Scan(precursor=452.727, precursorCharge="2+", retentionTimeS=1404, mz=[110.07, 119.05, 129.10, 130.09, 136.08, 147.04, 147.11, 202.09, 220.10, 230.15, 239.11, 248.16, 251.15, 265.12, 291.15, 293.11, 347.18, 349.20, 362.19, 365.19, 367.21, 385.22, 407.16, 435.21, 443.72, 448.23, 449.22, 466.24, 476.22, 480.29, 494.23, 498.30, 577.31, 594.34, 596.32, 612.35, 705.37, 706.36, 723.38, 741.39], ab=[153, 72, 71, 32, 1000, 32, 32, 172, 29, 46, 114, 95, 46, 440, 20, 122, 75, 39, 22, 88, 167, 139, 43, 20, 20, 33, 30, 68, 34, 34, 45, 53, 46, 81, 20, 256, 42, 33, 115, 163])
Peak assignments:
110.07	Imm-H
129.10	y1-H2O
130.09	y1-NH3
136.08	Imm-Y
147.11	y1
230.15	y2-H2O
239.11	internal-HT
248.16	y2
251.15	internal-LH
265.12	a2
293.11	b2
362.19	y6-H2O++
365.19	internal-NLH
367.21	y3-H2O
385.22	y3
407.16	b3
443.72	prec-H2O++
466.24	internal-NLHT
480.29	y4-H2O
494.23	internal-ENLH
498.30	y4
594.34	y5-H2O
612.35	y5
723.38	y6-H2O
741.39	y6
Candidate: YENLHTK 99%
PTMs: none
Molecular formula: C40H61N11O13
Calculated monoisotopic mass: 903.4450 Da
Intensity explained: 83%
Backbone bonds with an ion: 6 of 6
Protein match: Tyrosine-protein phosphatase non-receptor type 6 (PTPN6, P29350)
Location: 564-570
Taxon: Homo sapiens

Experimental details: Organism of origin: Homo sapiens. Precursor fragmentation: HCD.